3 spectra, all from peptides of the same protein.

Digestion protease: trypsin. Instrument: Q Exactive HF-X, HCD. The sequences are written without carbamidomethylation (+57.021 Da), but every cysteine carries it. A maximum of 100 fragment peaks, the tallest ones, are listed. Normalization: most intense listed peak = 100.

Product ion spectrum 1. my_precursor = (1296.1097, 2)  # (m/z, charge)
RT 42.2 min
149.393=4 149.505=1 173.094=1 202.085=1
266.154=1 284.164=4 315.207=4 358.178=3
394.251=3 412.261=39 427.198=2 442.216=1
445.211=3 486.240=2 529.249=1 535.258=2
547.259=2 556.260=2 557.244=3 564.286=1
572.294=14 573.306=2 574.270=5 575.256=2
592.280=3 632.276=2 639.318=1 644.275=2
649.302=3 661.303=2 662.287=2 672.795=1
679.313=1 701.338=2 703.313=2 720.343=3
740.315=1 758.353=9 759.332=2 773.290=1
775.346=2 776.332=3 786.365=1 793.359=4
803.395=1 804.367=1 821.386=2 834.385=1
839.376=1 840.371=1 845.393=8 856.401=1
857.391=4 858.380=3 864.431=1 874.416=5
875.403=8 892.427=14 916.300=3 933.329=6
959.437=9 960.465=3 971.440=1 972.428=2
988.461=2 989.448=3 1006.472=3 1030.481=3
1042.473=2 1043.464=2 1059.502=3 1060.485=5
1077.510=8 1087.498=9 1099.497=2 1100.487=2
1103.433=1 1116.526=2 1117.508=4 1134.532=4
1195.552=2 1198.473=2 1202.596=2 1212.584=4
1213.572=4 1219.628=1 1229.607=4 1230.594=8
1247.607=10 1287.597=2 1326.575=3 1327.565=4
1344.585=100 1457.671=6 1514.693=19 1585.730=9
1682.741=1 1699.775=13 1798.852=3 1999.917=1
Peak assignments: 315.207 (y3) | 412.261 (y4) | 572.294 (y5) | 701.338 (y6) | 758.353 (y7) | 845.393 (y8) | 959.437 (y9) | 1030.481 (y10) | 1087.498 (y11) | 1344.585 (y13) | 672.795 (y13(2+)) | 1457.671 (y14) | 1514.693 (y15) | 1585.730 (y16) | 1699.775 (y17) | 1798.852 (y18) | 1999.917 (y20) | 1117.508 (y22(2+)) | 173.094 (b2) | 358.178 (b4) | 445.211 (b5) | 592.280 (b6) | 679.313 (b7) | 793.359 (b8) | 892.427 (b9) | 1006.472 (b10) | 1077.510 (b11) | 1134.532 (b12) | 1247.607 (b13) | 394.251 (y4-H2O) | 1326.575 (y13-H2O) | 1327.565 (y13-NH3) | 1682.741 (y17-NH3) | 427.198 (b5-H2O) | 574.270 (b6-H2O) | 575.256 (b6-NH3) | 661.303 (b7-H2O) | 662.287 (b7-NH3) | 775.346 (b8-H2O) | 776.332 (b8-NH3) | 874.416 (b9-H2O) | 875.403 (b9-NH3) | 988.461 (b10-H2O) | 989.448 (b10-NH3) | 1059.502 (b11-H2O) | 1060.485 (b11-NH3) | 1116.526 (b12-H2O) | 1229.607 (b13-H2O) | 1230.594 (b13-NH3) | 564.286 (a6) | 864.431 (a9) | 1219.628 (a13) | 1287.597 (parent-NH3(2+)) | 202.085 (int. NS) | 266.154 (int. PPA)
Assignment: ATANSFSNVNAGLPCGANSGECPPAK - fairly confident, 90%

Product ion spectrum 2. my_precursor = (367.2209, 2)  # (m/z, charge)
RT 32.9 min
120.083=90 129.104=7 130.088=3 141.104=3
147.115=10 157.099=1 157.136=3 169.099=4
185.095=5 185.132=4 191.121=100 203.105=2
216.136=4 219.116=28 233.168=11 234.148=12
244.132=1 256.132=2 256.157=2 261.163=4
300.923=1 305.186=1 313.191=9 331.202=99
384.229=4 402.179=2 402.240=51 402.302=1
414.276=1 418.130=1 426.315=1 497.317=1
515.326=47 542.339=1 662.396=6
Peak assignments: 147.115 (y1) | 234.148 (y2) | 331.202 (y3) | 402.240 (y4) | 515.326 (y5) | 662.396 (y6) | 219.116 (b2) | 129.104 (y1-H2O) | 130.088 (y1-NH3) | 216.136 (y2-H2O) | 313.191 (y3-H2O) | 384.229 (y4-H2O) | 497.317 (y5-H2O) | 191.121 (a2) | 141.104 (int. AP-CO) | 157.099 (int. PS-CO) | 157.136 (int. IA-CO) | 169.099 (int. AP) | 185.095 (int. PS) | 185.132 (int. IA) | 233.168 (int. FI-CO) | 256.132 (int. APS) | 261.163 (int. FI) | 120.083 (F immonium)
Assignment: AFIAPSK - confident, 99%

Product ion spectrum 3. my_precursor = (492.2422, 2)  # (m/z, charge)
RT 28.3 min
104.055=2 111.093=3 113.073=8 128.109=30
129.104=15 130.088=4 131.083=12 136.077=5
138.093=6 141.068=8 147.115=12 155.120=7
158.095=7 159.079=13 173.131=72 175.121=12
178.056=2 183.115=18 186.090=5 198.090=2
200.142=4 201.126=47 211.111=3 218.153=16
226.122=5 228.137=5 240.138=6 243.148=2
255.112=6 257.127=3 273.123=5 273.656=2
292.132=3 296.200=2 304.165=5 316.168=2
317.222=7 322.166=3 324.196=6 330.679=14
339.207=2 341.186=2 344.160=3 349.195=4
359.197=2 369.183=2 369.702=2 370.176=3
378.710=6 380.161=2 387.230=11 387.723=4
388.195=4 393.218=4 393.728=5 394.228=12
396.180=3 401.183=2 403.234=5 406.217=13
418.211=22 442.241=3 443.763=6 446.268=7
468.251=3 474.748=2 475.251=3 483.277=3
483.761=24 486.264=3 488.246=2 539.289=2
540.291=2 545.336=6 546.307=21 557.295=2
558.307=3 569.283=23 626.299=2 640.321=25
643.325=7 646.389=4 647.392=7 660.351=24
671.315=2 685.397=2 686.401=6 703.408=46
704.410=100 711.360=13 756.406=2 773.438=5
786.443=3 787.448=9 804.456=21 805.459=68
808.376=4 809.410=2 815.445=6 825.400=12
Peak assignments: 147.115 (y1) | 218.153 (y2) | 349.195 (y3) | 406.217 (y4) | 569.283 (y5) | 640.321 (y6) | 711.360 (y7) | 825.400 (y8) | 159.079 (b2) | 273.123 (b3) | 344.160 (b4) | 129.104 (y1-H2O) | 130.088 (y1-NH3) | 200.142 (y2-H2O) | 201.126 (y2-NH3) | 808.376 (y8-NH3) | 141.068 (b2-H2O) | 255.112 (b3-H2O) | 131.083 (a2) | 316.168 (a4) | 257.127 (int. NAA) | 292.132 (int. AYG) | 104.055 (M immonium) | 136.077 (Y immonium)
Assignment: GTNAAYGMAK - confident, 99%

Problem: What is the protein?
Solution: Glycerol dehydrogenase (RAK27_13715, A0AAW9K559, Carnobacterium maltaromaticum).

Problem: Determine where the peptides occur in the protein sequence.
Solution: AFIAPSK (4-10), ATANSFSNVNAGLPCGANSGECPPAK (179-204), GTNAAYGMAK (205-214).

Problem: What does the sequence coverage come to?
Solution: The protein has 377 residues and they cover 43 of them (11%).